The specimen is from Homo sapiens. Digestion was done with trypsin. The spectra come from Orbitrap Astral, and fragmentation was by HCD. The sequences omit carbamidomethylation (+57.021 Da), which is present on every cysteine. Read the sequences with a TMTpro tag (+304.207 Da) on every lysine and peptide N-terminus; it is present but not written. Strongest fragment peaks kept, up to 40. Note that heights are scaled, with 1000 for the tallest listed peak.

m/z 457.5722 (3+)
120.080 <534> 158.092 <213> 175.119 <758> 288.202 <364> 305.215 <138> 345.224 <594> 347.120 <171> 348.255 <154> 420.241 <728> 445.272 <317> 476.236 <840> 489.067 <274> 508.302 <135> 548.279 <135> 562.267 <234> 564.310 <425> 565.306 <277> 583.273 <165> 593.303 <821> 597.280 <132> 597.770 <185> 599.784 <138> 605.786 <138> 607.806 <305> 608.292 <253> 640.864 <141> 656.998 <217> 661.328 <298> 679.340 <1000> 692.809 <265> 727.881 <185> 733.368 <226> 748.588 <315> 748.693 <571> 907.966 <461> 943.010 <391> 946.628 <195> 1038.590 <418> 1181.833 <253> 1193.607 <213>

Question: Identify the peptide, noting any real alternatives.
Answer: ACGVDFEIR
Match confidence: 98%

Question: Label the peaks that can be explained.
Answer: 175.119 -> y1; 288.202 -> y2; 564.310 -> y4; 679.340 -> y5; 593.303 -> b3; 158.092 -> y1-NH3; 661.328 -> y5-H2O; 348.255 -> a1; 565.306 -> a3; 120.080 -> Imm-F; 305.215 -> cleaved tag

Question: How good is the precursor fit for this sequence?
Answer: Taking 457.5734 as the calculated m/z, the error equals -2.7 ppm.